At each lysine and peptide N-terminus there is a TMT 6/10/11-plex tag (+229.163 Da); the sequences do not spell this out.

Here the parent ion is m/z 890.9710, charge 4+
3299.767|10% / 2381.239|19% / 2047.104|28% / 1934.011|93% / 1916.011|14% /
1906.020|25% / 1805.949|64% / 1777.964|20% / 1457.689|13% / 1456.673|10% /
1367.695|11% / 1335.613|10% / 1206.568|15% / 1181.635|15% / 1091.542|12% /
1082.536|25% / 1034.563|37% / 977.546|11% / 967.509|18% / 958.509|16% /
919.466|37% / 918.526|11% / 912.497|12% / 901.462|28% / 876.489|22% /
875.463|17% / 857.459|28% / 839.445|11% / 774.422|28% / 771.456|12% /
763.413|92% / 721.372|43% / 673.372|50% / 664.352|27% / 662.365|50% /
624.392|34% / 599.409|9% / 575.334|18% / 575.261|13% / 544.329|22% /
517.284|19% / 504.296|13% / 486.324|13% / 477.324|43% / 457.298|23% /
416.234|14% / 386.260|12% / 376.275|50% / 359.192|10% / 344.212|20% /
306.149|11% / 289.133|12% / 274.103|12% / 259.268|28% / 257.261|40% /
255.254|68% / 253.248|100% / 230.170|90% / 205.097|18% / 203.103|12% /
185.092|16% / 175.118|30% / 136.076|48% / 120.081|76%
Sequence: NLSETTTDDELKQIFGEFGTITSAVVMR, secure
Error: +1.8 ppm | Bonds covered: 22 of 27 | Protein: Polyadenylate-binding protein (KIW84_073253, A0A9D4VN47) | Position in protein: 223-250 | Measured neutral mass: 3559.855 Da
Peak labels:
| m/z | ion |
|---|---|
| 120.08 | imm(F) |
| 175.12 | y1 |
| 185.09 | int TT-H2O |
| 203.10 | int TT |
| 205.10 | int FG |
| 230.17 | tag ion |
| 289.13 | y2-NH3 |
| 344.21 | b1 |
| 359.19 | int TSAV |
| 457.30 | b2 |
| 486.32 | int KQ |
| 504.30 | y4 |
| 544.33 | b3 |
| 575.33 | y5 |
| 599.41 | int LKQ |
| 662.37 | y6 |
| 673.37 | b4 |
| 763.41 | y7 |
| 774.42 | b5 |
| 857.46 | b6-H2O |
| 875.46 | b6 |
| 876.49 | y8 |
| 958.51 | b7-H2O |
| 967.51 | b13^2 |
| 977.55 | y9 |
| 1034.56 | y10 |
| 1091.54 | b8 |
| 1181.64 | y11 |
| 1206.57 | b9 |
| 1335.61 | b10 |
| 1367.70 | y13 |
| 1777.96 | a12 |
| 1805.95 | b12 |
| 1906.02 | a13 |
| 1916.01 | b13-H2O |
| 1934.01 | b13 |
| 2047.10 | b14 |

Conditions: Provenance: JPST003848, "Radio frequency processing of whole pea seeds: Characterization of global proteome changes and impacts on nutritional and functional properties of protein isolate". Source species: Lathyrus oleraceus subsp. oleraceus. Digestion: trypsin. MS instrument: Q Exactive.